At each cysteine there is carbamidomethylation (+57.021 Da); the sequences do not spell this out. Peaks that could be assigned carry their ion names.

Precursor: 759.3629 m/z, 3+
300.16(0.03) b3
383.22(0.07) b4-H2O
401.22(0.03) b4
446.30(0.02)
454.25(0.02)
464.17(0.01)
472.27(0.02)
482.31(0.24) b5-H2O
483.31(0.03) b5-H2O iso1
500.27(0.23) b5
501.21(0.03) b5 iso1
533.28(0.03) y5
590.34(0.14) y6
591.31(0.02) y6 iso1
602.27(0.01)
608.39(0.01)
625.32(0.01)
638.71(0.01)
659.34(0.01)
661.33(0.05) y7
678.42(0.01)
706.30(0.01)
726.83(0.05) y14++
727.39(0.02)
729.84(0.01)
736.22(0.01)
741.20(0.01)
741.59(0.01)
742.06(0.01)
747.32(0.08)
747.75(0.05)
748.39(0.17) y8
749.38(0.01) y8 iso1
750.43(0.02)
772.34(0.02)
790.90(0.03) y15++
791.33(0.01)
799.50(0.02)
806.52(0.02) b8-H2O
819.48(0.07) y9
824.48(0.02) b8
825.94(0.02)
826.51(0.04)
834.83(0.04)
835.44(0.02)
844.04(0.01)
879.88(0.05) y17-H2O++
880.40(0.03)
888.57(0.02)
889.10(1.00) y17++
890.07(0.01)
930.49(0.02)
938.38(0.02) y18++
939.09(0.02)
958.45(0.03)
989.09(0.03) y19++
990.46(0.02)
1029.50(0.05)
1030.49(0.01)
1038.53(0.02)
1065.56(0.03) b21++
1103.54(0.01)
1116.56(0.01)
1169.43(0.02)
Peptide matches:
1) AEVTVPVQSMNDWASAGSDLAK (firm)
Elemental formula: C97H154N26O35S; Calculated mass: 2275.0791 Da; Share of listed intensity explained: 74%; Backbone bonds with an ion: 11 of 21; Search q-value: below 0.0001; Organism: Prymnesium parvum

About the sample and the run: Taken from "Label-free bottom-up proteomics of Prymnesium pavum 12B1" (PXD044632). The analysed material came from Prymnesium parvum. Peptides were produced with trypsin as the protease. The measurements used Orbitrap Fusion as the mass spectrometer and CID for fragmentation. MS2 resolution: low (0.5 m/z tolerance).